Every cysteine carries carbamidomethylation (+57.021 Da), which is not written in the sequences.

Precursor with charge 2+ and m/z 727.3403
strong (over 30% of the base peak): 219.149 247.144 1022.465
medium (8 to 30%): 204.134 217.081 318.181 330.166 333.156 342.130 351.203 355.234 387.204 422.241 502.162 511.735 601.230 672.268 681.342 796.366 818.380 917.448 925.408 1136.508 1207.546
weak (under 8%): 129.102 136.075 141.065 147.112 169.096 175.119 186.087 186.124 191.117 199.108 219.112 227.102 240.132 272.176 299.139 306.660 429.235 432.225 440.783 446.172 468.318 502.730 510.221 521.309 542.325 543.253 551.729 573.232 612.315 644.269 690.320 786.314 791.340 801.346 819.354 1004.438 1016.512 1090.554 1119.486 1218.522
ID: VFANPEDCVAFGK
ID confidence: secure, 99%
Could also be: none found
PTMs: only the fixed ones
Mass error: -3.2 ppm
Bonds covered: 11 of 12
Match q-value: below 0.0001
From protein: Microsomal glutathione S-transferase 1 (MGST1, P10620)
Position in protein: 43-55
Neutral mass: 1452.666 Da
Residues the ladder does not order: V1-F2
Assignments: y9 (1022.465), a2 (219.149), b2 (247.144), y9^2 (511.735), y4 (422.241), y11 (1207.546), y2 (204.134), y3 (351.203), b3 (318.181), y7 (796.366), y10 (1136.508), y6 (681.342), PEDCVA internal (672.268), PED internal (342.130), FAN internal (333.156), y8 (925.408), PEDC internal (502.162), PEDCV internal (601.230), FA internal (219.112), y5 (521.309), FA-28 internal (191.117), y1-18 (129.102), AN internal (186.087), b4 (432.225), PE internal (227.102), y1 (147.112), PE-28 internal (199.108), y2-18 (186.124), DCVA internal (446.172), y10-17 (1119.486), y9-18^2 (502.730)

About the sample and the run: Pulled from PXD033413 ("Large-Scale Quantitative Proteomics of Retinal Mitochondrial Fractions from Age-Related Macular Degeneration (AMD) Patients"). Source species: Homo sapiens. Sample conditions: material: retinal pigment epithelium, organelle-enriched fraction; clinical group: no AMD (Minnesota Grading System stage 1). Proteolysis: trypsin. MS/MS acquired on Orbitrap Fusion Lumos.